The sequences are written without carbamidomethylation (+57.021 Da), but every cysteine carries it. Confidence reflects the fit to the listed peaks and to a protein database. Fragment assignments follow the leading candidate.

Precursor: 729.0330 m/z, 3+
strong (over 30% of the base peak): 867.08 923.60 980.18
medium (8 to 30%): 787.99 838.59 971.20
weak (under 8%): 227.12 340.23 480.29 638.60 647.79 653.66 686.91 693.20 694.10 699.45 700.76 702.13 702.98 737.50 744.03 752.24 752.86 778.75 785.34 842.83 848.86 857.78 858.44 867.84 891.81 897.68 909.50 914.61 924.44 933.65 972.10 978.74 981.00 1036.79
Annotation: 980.18 (y18++), 867.08 (y16++), 923.60 (y17++), 838.59 (y15++), 971.20 (y18-H2O++), 787.99 (y14++), 1036.79 (y19++), 752.24 (y13++), 340.23 (b3), 227.12 (b2), 480.29 (y4), 909.50 (y8)
Peptide call: ILLLGTAVESAWGDEQSAFR plus a sodium ion in place of a proton (+21.982 Da), site not determined
Confidence in the match: 90%
Also possible: -
Precursor neutral mass: 2184.077 Da

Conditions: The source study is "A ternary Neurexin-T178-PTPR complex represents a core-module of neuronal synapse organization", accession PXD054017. The study covers Mus musculus and Rattus norvegicus. Sample details: material: brain membrane fraction; treatment: affinity purification with anti-GBRG2; method: Orbitrap Elite, CID top10. enzyme=trypsin. Fragmentation was done with CID. Fragment tolerance: 0.5 m/z.